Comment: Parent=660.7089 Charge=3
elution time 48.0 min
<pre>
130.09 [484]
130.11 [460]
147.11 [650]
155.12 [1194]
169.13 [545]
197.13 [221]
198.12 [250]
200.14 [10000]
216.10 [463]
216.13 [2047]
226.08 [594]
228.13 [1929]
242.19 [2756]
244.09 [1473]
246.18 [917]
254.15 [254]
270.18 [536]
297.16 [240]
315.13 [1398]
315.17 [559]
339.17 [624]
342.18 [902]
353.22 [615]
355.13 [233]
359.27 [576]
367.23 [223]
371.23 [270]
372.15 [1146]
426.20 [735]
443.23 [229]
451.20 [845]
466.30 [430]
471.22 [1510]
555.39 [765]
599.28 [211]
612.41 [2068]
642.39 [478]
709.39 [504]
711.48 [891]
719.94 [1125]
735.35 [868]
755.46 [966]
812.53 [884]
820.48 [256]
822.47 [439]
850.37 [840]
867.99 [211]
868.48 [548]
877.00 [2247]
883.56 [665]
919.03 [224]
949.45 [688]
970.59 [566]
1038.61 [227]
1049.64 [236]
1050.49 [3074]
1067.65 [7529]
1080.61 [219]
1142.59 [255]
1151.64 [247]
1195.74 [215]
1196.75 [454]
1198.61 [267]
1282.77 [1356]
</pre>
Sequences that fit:
* (cam)-AVNEAGVSKPSATVGPVIVK - 70%
* other - 30%
Neutral mass: 1979.105 Da
Ion assignments: 147.11 -> y1; 246.18 -> y2; 359.27 -> y3; 555.39 -> y5; 612.41 -> y6; 711.48 -> y7; 812.53 -> y8; 883.56 -> y9; 970.59 -> y10; 1067.65 -> y11; 1195.74 -> y12; 1282.77 -> y13; 719.94 -> y15++; 755.46 -> y16++; 877.00 -> y18++; 228.13 -> b2; 342.18 -> b3; 471.22 -> b4; 599.28 -> b6; 130.09 -> y1-NH3; 1049.64 -> y11-H2O; 867.99 -> y18-H2O++; 868.48 -> y18-NH3++; 200.14 -> a2; 443.23 -> a4; 169.13 -> int PV-CO; 197.13 -> int PV; 198.12 -> int SK-H2O; 216.10 -> int NE-CO; 216.13 -> int SK; 226.08 -> int NE-H2O; 244.09 -> int NE; 254.15 -> int VGP; 315.13 -> int NEA; 315.17 -> int AGVS; 353.22 -> int VGPV; 367.23 -> int GPVI; 372.15 -> int NEAG

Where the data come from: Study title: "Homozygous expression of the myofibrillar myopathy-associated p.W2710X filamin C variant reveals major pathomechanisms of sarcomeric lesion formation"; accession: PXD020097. Source species: Mus musculus. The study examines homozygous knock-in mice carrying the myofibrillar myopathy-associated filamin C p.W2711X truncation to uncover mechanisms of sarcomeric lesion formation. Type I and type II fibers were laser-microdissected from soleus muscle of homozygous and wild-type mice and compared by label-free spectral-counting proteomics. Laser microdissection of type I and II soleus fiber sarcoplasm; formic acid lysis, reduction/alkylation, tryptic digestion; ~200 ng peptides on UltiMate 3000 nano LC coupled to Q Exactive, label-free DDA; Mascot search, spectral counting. Conditions of this sample: material: soleus muscle fiber sarcoplasm, laser-microdissected; extract: tryptic digest. Proteins were subjected to digestion with trypsin. Which instrument? Q Exactive.